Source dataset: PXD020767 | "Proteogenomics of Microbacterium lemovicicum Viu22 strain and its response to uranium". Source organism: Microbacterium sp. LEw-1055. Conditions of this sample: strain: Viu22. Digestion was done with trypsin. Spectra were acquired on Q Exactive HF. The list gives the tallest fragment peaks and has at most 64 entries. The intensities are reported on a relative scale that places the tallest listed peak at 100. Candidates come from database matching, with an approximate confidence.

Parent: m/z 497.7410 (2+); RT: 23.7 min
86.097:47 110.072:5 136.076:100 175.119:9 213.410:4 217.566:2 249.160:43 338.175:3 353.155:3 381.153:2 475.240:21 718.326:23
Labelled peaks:
- 136.076: Y immonium
- 86.097: L/I immonium
- 249.160: a2
- 718.326: y6
- 475.240: y3
- 175.119: y1
- 110.072: H immonium
- 381.153: internal GADH
Shortlist:
1) YIGADHYR (confidence 90%)
Chemical formula: C45H63N13O13; Monoisotopic mass: 993.4668 Da; Matched intensity: 95%; Cleavages seen: 3 of 7; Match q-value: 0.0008; Observed mass: 993.467 Da